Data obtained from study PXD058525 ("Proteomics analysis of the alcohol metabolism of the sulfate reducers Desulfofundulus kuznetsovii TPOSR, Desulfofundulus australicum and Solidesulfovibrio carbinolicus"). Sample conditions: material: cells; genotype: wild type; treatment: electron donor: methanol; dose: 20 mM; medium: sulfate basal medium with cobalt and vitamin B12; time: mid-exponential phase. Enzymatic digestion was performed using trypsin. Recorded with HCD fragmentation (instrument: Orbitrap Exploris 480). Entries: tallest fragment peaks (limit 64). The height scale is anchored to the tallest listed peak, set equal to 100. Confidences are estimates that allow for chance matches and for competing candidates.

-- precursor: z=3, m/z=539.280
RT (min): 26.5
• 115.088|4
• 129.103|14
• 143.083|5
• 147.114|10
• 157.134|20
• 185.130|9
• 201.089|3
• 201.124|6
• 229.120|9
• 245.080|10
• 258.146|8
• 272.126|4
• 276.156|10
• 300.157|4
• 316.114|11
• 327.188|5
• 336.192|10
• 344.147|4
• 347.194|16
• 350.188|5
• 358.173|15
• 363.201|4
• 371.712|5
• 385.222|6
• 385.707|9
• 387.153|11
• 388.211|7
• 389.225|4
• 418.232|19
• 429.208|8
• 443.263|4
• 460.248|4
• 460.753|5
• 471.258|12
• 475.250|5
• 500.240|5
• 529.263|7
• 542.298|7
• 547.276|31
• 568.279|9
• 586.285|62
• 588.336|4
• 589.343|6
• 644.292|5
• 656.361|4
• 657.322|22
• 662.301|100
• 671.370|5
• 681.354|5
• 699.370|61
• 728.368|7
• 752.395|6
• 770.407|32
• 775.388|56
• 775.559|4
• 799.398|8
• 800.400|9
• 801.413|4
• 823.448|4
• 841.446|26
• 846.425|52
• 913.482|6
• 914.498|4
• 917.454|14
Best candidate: GGKDIDLAALDEAAEK - very strong, 99%
Modified residues: none
Molecular formula: C68H114N18O27
Order not fixed by the main ion series: G1-D4
Assigned peaks:
• 115.088|4 = AA-CO internal
• 129.103|14 = y1-H2O
• 143.083|5 = AA internal
• 147.114|10 = y1
• 157.134|20 = LA-CO internal
• 185.130|9 = LA internal
• 201.089|3 = EA internal
• 201.124|6 = DI-CO internal
• 229.120|9 = DI internal
• 245.080|10 = DE internal
• 258.146|8 = y2-H2O
• 272.126|4 = EAA internal
• 276.156|10 = y2
• 300.157|4 = DLA internal
• 316.114|11 = DEA internal
• 327.188|5 = ?
• 336.192|10 = ?
• 344.147|4 = DID internal
• 347.194|16 = y3
• 350.188|5 = b7^2
• 358.173|15 = b4
• 363.201|4 = ?
• 371.712|5 = ?
• 385.222|6 = ?
• 385.707|9 = b8^2
• 387.153|11 = DEAA internal
• 388.211|7 = ?
• 389.225|4 = ?
• 418.232|19 = y4
• 429.208|8 = ?
• 443.263|4 = a5
• 460.248|4 = ?
• 460.753|5 = ?
• 471.258|12 = b5
• 475.250|5 = ?
• 500.240|5 = ?
• 529.263|7 = y5-H2O
• 542.298|7 = ?
• 547.276|31 = y5
• 568.279|9 = b6-H2O
• 586.285|62 = b6
• 588.336|4 = ?
• 589.343|6 = ?
• 644.292|5 = y6-H2O
• 656.361|4 = ?
• 657.322|22 = ?
• 662.301|100 = y6
• 671.370|5 = a7
• 681.354|5 = b7-H2O
• 699.370|61 = b7
• 728.368|7 = ?
• 752.395|6 = b8-H2O
• 770.407|32 = b8
• 775.388|56 = y7
• 775.559|4 = ?
• 799.398|8 = ?
• 800.400|9 = ?
• 801.413|4 = ?
• 823.448|4 = ?
• 841.446|26 = b9
• 846.425|52 = y8
• 913.482|6 = ?
• 914.498|4 = ?
• 917.454|14 = y9
Probable co-eluting peptide: RIDPTTDLLISPGSK/3 at m/z 538.30, with 385.222 [b3] | 475.250 [y5] | 588.336 [y6] | 799.398 [b7]